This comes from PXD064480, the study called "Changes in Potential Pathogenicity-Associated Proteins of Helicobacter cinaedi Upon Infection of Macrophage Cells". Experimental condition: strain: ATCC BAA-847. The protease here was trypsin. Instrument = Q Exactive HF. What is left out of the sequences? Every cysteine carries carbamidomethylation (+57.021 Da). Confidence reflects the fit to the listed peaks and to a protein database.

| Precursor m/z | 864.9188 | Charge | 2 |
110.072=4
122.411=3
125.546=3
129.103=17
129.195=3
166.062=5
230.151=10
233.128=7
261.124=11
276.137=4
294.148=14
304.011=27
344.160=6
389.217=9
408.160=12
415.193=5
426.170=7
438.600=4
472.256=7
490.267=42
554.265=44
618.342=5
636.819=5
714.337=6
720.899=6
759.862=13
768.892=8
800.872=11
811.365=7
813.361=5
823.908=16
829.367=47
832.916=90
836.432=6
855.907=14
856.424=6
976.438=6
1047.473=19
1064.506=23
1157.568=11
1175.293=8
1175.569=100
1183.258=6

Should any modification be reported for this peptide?
Yes, this peptide has oxidation on M13.

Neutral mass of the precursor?
With 1.00728 as the proton mass, (m/z − 1.00728) × 2 = 1727.823 Da.

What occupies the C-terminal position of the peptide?
K, lysine.

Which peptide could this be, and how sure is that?
EREEAVDFAKPYM(ox)K
Confidence in the match: almost certain, 99%
Next best: none found

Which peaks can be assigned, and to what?
294.148 -> y2, 554.265 -> y4, 415.193 -> b3, 714.337 -> b6, 829.367 -> b7, 976.438 -> b8, 1047.473 -> b9, 1175.569 -> b10, 636.819 -> b11++, 129.103 -> y1-H2O, 230.151 -> y2-CH4SO, 276.137 -> y2-H2O, 490.267 -> y4-CH4SO, 811.365 -> b7-H2O, 1157.568 -> b10-H2O, 832.916 -> precursor-CH4SO++, 855.907 -> precursor-H2O++, 233.128 -> PY-CO internal, 261.124 -> PY internal, 389.217 -> KPY internal, 408.160 -> PYM(ox) internal

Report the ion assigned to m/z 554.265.
The ion y4 accounts for m/z 554.265: the last 4 residues (PYMK), charge 1+.

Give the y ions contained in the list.
y2 and y4.

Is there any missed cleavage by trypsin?
Total missed: 1 (after R2).